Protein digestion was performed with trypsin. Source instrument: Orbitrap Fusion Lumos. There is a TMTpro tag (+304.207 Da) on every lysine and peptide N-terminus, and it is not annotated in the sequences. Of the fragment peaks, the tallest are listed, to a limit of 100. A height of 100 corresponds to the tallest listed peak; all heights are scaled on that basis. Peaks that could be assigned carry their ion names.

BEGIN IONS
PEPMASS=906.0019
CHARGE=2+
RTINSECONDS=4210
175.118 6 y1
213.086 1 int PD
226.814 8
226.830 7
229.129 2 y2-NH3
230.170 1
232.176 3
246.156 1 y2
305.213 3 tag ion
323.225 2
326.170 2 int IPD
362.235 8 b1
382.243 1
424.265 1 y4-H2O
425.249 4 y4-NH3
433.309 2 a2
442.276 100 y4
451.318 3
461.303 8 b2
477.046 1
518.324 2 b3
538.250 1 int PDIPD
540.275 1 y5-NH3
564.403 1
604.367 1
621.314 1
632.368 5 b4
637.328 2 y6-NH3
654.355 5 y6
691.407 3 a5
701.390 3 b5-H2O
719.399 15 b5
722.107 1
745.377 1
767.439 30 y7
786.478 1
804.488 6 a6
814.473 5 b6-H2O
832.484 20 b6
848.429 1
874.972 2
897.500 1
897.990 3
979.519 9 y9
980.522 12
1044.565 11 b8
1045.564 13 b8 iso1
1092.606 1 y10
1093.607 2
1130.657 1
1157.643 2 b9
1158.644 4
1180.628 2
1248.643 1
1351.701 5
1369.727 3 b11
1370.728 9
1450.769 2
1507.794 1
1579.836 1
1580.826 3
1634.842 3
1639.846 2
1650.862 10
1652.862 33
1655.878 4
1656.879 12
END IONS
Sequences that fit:
#1 GVGNSIPDIPDPVAR 0.99
PTMs: only the fixed ones
Chemical formula: C73[13C]7H132N20[15N]2O25
Calculated mass: 1809.9910 Da
Matched intensity: 65%
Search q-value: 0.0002
Measured neutral mass: 1809.989 Da
Order taken from the database: P7-D8, P10-D11, P12-V13